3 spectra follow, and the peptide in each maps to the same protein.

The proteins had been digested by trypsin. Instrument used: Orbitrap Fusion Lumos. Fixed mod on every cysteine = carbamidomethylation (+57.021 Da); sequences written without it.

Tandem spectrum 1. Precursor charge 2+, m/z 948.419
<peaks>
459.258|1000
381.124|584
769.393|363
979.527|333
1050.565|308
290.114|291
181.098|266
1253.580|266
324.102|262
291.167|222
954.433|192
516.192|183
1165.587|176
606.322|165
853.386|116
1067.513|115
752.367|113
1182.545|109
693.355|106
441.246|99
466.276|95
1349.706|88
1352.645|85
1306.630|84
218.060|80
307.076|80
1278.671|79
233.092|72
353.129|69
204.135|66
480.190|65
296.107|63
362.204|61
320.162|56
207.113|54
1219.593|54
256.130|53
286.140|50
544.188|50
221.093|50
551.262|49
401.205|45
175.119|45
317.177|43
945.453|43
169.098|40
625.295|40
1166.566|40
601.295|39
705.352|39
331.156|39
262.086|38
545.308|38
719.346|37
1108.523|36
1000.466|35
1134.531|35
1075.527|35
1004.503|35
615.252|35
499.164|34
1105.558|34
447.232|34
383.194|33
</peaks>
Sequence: YCGYVADITCSFPASGK [high]
Annotation: 204.14 y2, 291.17 y3, 362.20 y4, 459.26 y5, 606.32 y6, 693.36 y7, 853.39 y8, 954.43 y9, 1067.51 y10, 1182.55 y11, 1253.58 y12, 1352.65 y13, 324.10 b2, 381.12 b3, 544.19 b4, 441.25 y5-H2O, 296.11 a2, 353.13 a3, 516.19 a4, 169.10 int. PA, 218.06 int. CG, 221.09 int. GY, 256.13 int. PAS, 262.09 int. TC, 286.14 int. VAD, 320.16 int. GYV, 401.21 int. ADIT, 480.19 int. CGYV
Likely also present: LGTFQAIDAPIPPGAQGSR (2+, m/z 948.50): 175.12 y1, 447.23 y4, 769.39 y8, 979.53 y10, 1050.57 y11, 1165.59 y12, 1278.67 y13

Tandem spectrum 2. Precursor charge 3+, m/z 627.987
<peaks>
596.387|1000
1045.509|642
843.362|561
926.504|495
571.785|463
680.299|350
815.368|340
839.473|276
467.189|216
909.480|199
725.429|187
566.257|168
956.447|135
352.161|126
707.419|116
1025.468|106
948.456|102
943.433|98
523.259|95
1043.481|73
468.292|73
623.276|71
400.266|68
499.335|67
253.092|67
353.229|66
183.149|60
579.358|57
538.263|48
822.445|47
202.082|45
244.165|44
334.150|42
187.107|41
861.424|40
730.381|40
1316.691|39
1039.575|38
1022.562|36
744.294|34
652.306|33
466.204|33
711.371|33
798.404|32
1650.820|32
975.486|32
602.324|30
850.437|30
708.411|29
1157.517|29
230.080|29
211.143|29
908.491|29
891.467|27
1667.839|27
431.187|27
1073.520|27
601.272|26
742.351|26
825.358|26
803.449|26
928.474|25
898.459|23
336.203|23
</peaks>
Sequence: DVHDVGGYLSNEPVRPK [high]
Annotation: 244.17 y2, 400.27 y3, 499.34 y4, 596.39 y5, 725.43 y6, 839.47 y7, 926.50 y8, 1316.69 y12, 1667.84 y15, 352.16 b3, 467.19 b4, 566.26 b5, 623.28 b6, 680.30 b7, 843.36 b8, 956.45 b9, 1043.48 b10, 1157.52 b11, 579.36 y5-NH3, 707.42 y6-H2O, 822.45 y7-NH3, 908.49 y8-H2O, 909.48 y8-NH3, 1022.56 y9-NH3, 1650.82 y15-NH3, 334.15 b3-H2O, 825.36 b8-H2O, 1025.47 b10-H2O, 187.11 a2, 538.26 a5, 652.31 a7, 815.37 a8, 202.08 int. SN, 253.09 int. HD, 353.23 int. PVR
Likely also present: LPPSMQLENAR (2+, m/z 628.33): 211.14 b2, 602.32 y5, 730.38 y6, 861.42 y7, 948.46 y8, 1045.51 y9

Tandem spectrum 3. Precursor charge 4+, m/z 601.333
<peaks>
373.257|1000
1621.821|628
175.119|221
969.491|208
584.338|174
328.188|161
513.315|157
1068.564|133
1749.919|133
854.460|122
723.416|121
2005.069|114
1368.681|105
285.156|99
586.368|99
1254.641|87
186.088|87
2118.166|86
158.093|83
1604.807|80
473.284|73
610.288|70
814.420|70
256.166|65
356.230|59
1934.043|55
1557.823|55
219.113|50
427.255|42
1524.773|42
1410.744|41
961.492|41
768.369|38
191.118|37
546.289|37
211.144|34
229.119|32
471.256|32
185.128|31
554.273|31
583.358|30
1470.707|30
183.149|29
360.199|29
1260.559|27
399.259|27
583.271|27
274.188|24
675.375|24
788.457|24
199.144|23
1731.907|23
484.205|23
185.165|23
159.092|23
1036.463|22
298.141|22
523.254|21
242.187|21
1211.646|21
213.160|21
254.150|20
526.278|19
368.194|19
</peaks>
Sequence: NAVLAALKPGVNWVDMHLLANR [high]
Annotation: 175.12 y1, 360.20 y3, 473.28 y4, 586.37 y5, 854.46 y7, 969.49 y8, 1068.56 y9, 1254.64 y10, 1368.68 y11, 1524.77 y13, 1621.82 y14, 1749.92 y15, 1934.04 y17, 2005.07 y18, 2118.17 y19, 186.09 b2, 285.16 b3, 526.28 y9-NH3++, 1604.81 y14-NH3, 1731.91 y15-H2O, 158.09 a2, 185.13 int. LA, 185.17 int. VL-CO, 213.16 int. VL, 242.19 int. LK, 254.15 int. PGV, 256.17 int. LAA, 368.19 int. PGVN, 554.27 int. PGVNW, 159.09 immonium W

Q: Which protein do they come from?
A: Peptidase M24 domain-containing protein (g.21673, A0A1B6EZL9, Cuerna arida).

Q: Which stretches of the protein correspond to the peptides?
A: YCGYVADITCSFPASGK (18-34), NAVLAALKPGVNWVDMHLLANR (51-72), DVHDVGGYLSNEPVRPK (112-128).

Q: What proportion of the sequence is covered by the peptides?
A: The peptides cover 56 of the 223 residues, i.e. 25%.